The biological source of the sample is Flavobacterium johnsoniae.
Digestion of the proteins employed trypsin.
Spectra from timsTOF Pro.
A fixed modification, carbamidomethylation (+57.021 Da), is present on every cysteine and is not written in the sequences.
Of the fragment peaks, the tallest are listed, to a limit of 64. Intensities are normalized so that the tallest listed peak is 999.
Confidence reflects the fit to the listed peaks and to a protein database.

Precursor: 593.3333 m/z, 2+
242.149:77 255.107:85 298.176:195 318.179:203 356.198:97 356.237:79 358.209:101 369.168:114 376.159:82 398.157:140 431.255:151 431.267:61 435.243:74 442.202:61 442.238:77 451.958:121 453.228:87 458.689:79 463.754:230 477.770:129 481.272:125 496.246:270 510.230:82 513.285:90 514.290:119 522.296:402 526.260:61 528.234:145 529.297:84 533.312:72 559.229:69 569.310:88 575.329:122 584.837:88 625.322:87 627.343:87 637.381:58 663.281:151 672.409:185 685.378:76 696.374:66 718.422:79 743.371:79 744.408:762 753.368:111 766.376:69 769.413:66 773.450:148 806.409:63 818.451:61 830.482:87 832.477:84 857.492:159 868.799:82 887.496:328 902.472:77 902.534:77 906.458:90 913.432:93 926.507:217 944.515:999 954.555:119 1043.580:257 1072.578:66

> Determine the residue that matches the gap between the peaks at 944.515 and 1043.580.
They sit 99.065 apart, and that matches valine (V) (residue mass 99.068).

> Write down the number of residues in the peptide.
The peptide has 14 residues.

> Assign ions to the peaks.
y11 944.52, y12^2+ 522.30, y10 887.50, b7-H2O 496.25, y12 1043.58, y11-H2O^2+ 463.75, y11-H2O 926.51, y3 318.18, y7 672.41, y8 773.45, b5 356.20, y12-H2O^2+ 513.29, y9 830.48, b3 242.15, y10-H2O^2+ 435.24, y4 431.27

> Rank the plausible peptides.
{"AAVGGGTGALIGNK": "99%"}

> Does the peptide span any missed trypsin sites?
No.

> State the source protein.
Outer membrane protein OmpA (SAMN05444388_103241, A0A1M5KWV7), residues 67 to 80 (other genes whose proteins hold it: 1).